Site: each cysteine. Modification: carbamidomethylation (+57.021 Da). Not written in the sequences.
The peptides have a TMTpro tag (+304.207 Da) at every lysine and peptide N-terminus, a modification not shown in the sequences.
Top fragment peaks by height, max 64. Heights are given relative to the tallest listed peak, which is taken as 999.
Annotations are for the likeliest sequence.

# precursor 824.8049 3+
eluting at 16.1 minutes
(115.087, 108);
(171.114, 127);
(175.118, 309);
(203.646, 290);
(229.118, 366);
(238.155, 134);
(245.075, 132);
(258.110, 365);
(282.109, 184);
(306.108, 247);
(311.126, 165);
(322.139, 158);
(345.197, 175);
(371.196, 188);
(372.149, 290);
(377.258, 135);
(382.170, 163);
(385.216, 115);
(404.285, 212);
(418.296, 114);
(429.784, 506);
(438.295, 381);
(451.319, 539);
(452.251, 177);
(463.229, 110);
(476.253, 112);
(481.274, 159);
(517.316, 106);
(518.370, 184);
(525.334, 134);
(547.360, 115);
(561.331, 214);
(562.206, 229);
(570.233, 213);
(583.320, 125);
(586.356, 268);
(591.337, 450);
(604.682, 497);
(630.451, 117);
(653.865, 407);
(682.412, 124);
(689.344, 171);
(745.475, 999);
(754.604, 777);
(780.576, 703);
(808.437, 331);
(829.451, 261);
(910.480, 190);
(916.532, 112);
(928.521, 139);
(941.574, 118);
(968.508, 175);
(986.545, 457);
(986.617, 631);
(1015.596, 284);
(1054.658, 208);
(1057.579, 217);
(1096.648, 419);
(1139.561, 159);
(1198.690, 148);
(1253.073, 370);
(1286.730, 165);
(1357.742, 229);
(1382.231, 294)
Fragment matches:
y1+ 175.118
y7+ 829.451
y8+ 928.521
y13+ 1357.742
b1+ 404.285
b3+ 630.451
b4+ 745.475
b6+ 986.617
y3-H2O+ 385.216
y6-NH3++ 371.196
y9-NH3+ 968.508
b8-H2O+ 1198.690
Best hit: VLLDLQETSLAGVANQLLDR - high, 90%
Modified residues: only the fixed ones
Molecular formula: C102[13C]7H187N27[15N]2O35
Monoisotopic mass: 2471.3920 Da
Precursor error: +0.4 ppm
Cleavages seen: 8 of 19
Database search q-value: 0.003
From protein: Band 3 anion transport protein (SLC4A1, P02730)
Location: 119-138
Taxon: Homo sapiens
Observed mass: 2471.393 Da

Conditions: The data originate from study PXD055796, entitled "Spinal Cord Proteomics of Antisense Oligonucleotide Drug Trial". The sample originates from Homo sapiens. Experimental condition: run type: fraction series; material: spinal cord tissue; extract: high-pH reversed-phase peptide fraction; fraction: 06. Digest: trypsin. Instrument = Orbitrap Astral; fragmentation = HCD.